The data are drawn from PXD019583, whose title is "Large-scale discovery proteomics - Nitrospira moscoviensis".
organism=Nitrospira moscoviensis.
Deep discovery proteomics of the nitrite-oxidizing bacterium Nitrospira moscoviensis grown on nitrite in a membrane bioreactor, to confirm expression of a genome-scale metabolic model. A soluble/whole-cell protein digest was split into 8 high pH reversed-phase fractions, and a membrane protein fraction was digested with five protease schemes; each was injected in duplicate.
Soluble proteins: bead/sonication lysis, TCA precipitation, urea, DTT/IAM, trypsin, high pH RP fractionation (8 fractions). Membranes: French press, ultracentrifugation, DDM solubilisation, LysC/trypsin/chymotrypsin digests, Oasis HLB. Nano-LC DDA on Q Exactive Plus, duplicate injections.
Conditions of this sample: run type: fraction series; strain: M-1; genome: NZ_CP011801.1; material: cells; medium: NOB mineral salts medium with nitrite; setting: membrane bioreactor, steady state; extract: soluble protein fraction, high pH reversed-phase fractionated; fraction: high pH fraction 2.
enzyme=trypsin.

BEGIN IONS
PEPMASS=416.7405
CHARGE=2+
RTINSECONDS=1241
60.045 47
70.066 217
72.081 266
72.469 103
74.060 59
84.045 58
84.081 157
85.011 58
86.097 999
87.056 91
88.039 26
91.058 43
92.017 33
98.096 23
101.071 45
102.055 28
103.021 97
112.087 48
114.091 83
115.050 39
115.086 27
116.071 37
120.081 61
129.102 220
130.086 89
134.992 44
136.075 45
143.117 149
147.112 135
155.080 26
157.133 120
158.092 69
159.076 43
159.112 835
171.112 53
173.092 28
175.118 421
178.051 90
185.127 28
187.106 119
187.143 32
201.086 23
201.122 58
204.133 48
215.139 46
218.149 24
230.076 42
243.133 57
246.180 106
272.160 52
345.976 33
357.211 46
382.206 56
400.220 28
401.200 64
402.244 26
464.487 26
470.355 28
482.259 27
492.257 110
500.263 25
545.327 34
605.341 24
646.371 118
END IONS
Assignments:
147.112 y1
246.180 y2
545.327 y5
646.371 y6
187.106 b2
129.102 y1-H2O
130.086 y1-NH3
357.211 y3-H2O
60.045 a1
159.112 a2
143.117 int GI-CO
159.076 int TG
171.112 int GI
201.122 int VT
215.139 int IE-CO
243.133 int IE
272.160 int TGI
401.200 int TGIE
72.081 imm(V)
74.060 imm(T)
84.045 imm(E-H2O)
84.081 imm(K-NH3)
86.097 imm(L/I)
102.055 imm(E)
Suggested sequence: SVTGIEVK
Confidence in the match: 0.95
Mods: none
Formula: C36H65N9O13
Calculated mass: 831.4702 Da
Matched intensity: 61%
Backbone bonds with an ion: 4 of 7
Protein's organism: Nitrospira moscoviensis
Order taken from the database: S1-V2, G4-E6